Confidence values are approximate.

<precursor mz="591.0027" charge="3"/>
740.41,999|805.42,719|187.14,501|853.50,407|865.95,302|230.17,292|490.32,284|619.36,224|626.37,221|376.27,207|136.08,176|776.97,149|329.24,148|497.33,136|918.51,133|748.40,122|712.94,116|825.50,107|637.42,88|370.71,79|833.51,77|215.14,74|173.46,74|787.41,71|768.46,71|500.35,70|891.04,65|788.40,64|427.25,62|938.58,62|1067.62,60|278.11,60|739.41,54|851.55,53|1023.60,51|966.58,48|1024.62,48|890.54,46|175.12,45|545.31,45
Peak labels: 376.27: y1 | 490.32: y2 | 619.36: y3 | 748.40: y4 | 805.42: y5 | 918.51: y6 | 329.24: b1 | 497.33: b3 | 626.37: b4 | 740.41: b5 | 853.50: b6 | 966.58: b7 | 1023.60: b8 | 787.41: y5-18 | 788.40: y5-17 | 825.50: a6 | 230.17: tag ion
Interpretation: (+229.16)-VPAENLLGEENK(+229.16) (99%)
Chemical formula: C72[13C]8H133N17[15N]2O25; Calculated mass: 1769.9929 Da; Explained intensity: 64%; Cleavages seen: 10 of 11; Taxon: Chaetomium thermophilum; Stretches of unproven order: P2-A3

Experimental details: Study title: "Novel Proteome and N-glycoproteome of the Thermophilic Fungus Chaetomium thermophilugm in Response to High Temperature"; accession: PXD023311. Sample origin: Thermochaetoides thermophila. Sample details: strain: CGMCC 3.17990; material: mycelium; medium: CCM medium; time: 3 days growth; temperature: 30, 50 and 55 °C mixed in one TMT set; fraction: 10. Digestion protease: trypsin. Fragmentation by HCD; spectra measured on Q Exactive Plus.